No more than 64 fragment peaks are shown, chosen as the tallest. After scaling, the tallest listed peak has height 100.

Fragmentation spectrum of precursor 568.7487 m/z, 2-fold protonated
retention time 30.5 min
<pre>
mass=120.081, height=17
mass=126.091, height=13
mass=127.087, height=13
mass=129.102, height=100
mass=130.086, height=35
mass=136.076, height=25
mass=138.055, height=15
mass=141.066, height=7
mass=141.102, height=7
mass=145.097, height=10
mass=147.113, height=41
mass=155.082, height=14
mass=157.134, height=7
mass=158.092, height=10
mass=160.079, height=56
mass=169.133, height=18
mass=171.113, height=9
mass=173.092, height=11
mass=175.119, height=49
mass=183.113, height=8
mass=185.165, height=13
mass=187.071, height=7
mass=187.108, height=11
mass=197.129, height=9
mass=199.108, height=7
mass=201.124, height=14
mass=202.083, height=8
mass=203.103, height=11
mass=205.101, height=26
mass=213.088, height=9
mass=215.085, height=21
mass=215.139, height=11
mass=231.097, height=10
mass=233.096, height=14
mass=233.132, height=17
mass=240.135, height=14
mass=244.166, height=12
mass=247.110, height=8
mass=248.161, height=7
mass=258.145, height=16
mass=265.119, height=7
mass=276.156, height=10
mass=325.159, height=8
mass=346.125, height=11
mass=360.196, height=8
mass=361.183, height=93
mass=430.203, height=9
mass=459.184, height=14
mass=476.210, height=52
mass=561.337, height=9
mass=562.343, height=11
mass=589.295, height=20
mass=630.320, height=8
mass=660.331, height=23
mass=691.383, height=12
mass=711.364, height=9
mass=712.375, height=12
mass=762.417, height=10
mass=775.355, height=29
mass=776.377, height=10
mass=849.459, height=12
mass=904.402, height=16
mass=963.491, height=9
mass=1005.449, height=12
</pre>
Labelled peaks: 158.092 y1-NH3, 175.119 y1, 205.101 a2, 215.085 b2-H2O, 233.096 b2, 346.125 internal TED, 361.183 y3, 459.184 y4-NH3, 476.210 y4, 589.295 y5, 660.331 y6, 775.355 y7, 904.402 y8, 1005.449 y9
Sequence: MTEDAIDGER, confident, 99%
PTMs: none
Calculated monoisotopic mass: 1135.4816 Da
Precursor error: +1.1 ppm
Explained intensity: 35%
Bonds covered: 8 of 9
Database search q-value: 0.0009
Measured neutral mass: 1135.483 Da
Specificity: one end was not made by the enzyme
Residues whose order the peaks leave open: G8-E9

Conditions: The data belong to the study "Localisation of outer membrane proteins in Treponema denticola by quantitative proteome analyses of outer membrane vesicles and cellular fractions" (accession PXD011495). Sampled organism(s): Treponema denticola ATCC 35405. Sample details: strain: ATCC 35405. Protein digestion was performed with trypsin. Instrument: Q Exactive, HCD.